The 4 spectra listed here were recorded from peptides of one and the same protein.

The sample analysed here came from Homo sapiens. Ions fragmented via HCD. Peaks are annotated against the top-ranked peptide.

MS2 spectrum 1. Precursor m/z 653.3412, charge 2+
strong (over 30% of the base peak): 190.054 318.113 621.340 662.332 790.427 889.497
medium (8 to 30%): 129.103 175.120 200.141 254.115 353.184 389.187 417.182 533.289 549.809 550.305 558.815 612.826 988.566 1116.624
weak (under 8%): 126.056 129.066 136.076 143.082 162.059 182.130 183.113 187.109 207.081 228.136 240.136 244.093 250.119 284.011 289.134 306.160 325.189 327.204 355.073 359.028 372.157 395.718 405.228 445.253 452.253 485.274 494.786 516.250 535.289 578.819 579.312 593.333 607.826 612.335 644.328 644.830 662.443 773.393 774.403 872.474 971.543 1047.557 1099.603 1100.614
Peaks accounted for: a1 (162.059), y1 (175.120), b1 (190.054), int. QV-CO (200.141), int. QV (228.136), b2-CH4SO (254.115), y2-NH3 (289.134), y2 (306.160), b2 (318.113), int. QVV (327.204), b3-CH4SO (353.184), a3 (389.187), y6 2+ (395.718), y3 (405.228), b3 (417.182), y7 2+ (445.253), b4-CH4SO (452.253), int. VKEQ (485.274), y8 2+ (494.786), b4 (516.250), y4 (533.289), y9-H2O 2+ (549.809), y9-NH3 2+ (550.305), y9 2+ (558.815), parent-CH4SO 2+ (621.340), parent-H2O 2+ (644.328), parent-NH3 2+ (644.830), y5 (662.332), b6 (773.393), y6 (790.427), y7-NH3 (872.474), y7 (889.497), y8-NH3 (971.543), y8 (988.566), y9-NH3 (1099.603), y9-NH3 isotope (1100.614), y9 (1116.624)
Interpretation: [Acetyl]-M[Oxidation]QVVKEQVMR [0.99]

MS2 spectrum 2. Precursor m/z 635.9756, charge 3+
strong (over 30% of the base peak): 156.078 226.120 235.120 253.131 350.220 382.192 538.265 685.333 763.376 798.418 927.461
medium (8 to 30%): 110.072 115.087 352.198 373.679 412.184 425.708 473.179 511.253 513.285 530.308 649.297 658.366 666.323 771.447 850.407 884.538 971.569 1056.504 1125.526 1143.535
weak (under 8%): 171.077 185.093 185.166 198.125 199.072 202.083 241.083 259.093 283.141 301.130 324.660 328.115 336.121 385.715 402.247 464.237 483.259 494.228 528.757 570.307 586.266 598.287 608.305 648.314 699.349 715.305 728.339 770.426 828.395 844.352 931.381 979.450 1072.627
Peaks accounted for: immonium H (110.072), y1 (156.078), int. SP (185.093), a2 (185.166), int. PQ-CO (198.125), int. PQ (226.120), y2-H2O (235.120), int. EE-H2O (241.083), y2 (253.131), int. EE (259.093), int. PQG (283.141), int. HY (301.130), y6-H2O 2+ (324.660), int. YGD (336.121), b3 (350.220), y3 (352.198), y7-NH3 2+ (373.679), y7 2+ (382.192), int. PQGE (412.184), y8 2+ (425.708), b8 2+ (464.237), int. HYGD (473.179), int. PQGEV (511.253), b4 (513.285), b9 2+ (528.757), y5 (538.265), b5 (570.307), int. PQGEVP (608.305), y6-H2O (648.314), y6-NH3 (649.297), y6 (666.323), b6 (685.333), y7 (763.376), a7 (770.426), b7 (798.418), y8 (850.407), b8 (927.461), y9 (979.450), b9 (1056.504), b10-H2O (1125.526), b10 (1143.535)
Interpretation: VLHYGDLEESPQGEVPH [0.99]

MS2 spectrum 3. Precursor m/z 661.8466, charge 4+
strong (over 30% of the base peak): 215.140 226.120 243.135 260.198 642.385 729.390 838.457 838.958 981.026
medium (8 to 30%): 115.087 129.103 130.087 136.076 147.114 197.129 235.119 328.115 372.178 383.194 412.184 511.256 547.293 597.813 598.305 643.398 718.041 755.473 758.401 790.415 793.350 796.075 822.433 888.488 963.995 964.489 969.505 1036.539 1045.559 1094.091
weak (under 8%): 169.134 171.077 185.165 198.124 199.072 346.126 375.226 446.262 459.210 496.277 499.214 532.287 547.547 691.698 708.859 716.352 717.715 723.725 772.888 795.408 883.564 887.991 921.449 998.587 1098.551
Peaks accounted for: y1-H2O (129.103), y1-NH3 (130.087), y1 (147.114), int. VP-CO (169.134), int. VP (197.129), int. PQ-CO (198.124), a2 (215.140), int. PQ (226.120), int. PH (235.119), b2 (243.135), y2 (260.198), int. EES-H2O (328.115), int. EES (346.126), b3 (372.178), y3 (375.226), int. GEVP (383.194), int. PQGE (412.184), y4 (446.262), b4 (459.210), int. PVADI (496.277), int. PQGEV (511.256), y6 (642.385), y20 3+ (729.390), y7 (755.473), y21 3+ (758.401), y15 2+ (838.457), y15 2+ isotope (838.958), y8 (883.564), y16 2+ (887.991), y16 2+ isotope (888.488), y18 2+ (981.026), y9 (998.587), y19-NH3 2+ (1036.539)
Interpretation: LEESPQGEVPHDSLQDKLPVADIK [0.99]

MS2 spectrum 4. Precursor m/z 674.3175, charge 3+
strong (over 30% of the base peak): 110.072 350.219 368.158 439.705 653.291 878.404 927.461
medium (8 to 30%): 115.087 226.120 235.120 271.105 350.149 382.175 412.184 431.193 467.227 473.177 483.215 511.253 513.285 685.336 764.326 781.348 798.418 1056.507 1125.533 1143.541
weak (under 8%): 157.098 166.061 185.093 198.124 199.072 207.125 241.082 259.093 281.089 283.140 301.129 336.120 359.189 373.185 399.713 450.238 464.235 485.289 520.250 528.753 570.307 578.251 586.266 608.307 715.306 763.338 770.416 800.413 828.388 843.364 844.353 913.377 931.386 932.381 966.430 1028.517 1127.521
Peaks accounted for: immonium H (110.072), int. SP-CO (157.098), int. SP (185.093), int. PQ-CO (198.124), int. PH-CO (207.125), int. PQ (226.120), int. PH (235.120), int. EE-H2O (241.082), int. EE (259.093), y2 (271.105), int. PQG (283.140), int. HY (301.129), int. YGD (336.120), y3-H2O (350.149), b3 (350.219), y3 (368.158), y7-H2O 2+ (382.175), b7 2+ (399.713), int. PQGE (412.184), y8-NH3 2+ (431.193), y8 2+ (439.705), b8 2+ (464.235), y4 (467.227), int. HYGD (473.177), y9 2+ (483.215), a4 (485.289), int. PQGEV (511.253), b4 (513.285), b9 2+ (528.753), b5 (570.307), int. PQGEVP (608.307), y6 (653.291), b6 (685.336), y7-H2O (763.338), y7-NH3 (764.326), y7 (781.348), b7 (798.418), y8 (878.404), b8 (927.461), b9 (1056.507), b10-H2O (1125.533), b10 (1143.541)
Interpretation: VLHYGDLEESPQGEVPHD [0.99]

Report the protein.
Engulfment and cell motility protein 1 (ELMO1, Q92556).

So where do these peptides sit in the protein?
MQVVKEQVMR (481-490), VLHYGDLEESPQGEVPH (585-601), VLHYGDLEESPQGEVPHD (585-602), LEESPQGEVPHDSLQDKLPVADIK (591-614).

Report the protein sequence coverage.
6% (40 of 727 residues).